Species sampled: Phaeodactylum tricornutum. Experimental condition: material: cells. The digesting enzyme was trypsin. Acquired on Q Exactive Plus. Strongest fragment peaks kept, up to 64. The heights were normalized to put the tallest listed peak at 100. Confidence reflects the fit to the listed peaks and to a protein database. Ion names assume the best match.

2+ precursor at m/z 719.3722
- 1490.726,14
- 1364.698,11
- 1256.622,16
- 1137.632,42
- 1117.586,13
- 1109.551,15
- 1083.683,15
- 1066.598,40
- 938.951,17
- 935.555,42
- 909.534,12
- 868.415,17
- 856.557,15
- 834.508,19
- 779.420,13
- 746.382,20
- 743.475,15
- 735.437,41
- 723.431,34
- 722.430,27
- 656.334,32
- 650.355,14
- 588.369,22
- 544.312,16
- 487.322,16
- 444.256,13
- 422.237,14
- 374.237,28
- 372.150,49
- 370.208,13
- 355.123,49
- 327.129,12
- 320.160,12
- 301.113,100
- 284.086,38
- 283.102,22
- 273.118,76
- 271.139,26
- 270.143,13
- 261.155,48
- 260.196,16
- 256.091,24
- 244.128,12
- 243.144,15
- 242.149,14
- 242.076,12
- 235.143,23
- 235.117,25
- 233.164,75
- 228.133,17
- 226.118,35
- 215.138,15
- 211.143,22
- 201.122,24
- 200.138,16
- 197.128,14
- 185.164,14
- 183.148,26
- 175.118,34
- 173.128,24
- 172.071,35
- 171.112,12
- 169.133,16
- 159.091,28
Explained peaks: 261.155 -> y2 +NK; 374.237 -> y3 +L; 487.322 -> y4 +L; 588.369 -> y5 +T; 735.437 -> y6 +F; 834.508 -> y7 +V; 935.555 -> y8 +T; 1066.598 -> y9 +M; 1137.632 -> y10 +A; 172.071 -> b1 +[Carbamidomethyl]-N; 301.113 -> b2 +E; 372.150 -> b3 +A; 243.144 -> y2-H2O; 244.128 -> y2-NH3; 283.102 -> b2-H2O; 284.086 -> b2-NH3; 355.123 -> b3-NH3; 273.118 -> a2; 173.128 -> internal TV-CO; 197.128 -> internal TL-H2O; 200.138 -> internal LN-CO; 201.122 -> internal TV; 215.138 -> internal TL; 228.133 -> internal LN
Putative IDs: {"[Carbamidomethyl]-NEAMTVFTLLNK": "tentative", "NE[Carbamidomethyl]AMTVFTLLNK": "doubtful"}
Localization is not certain.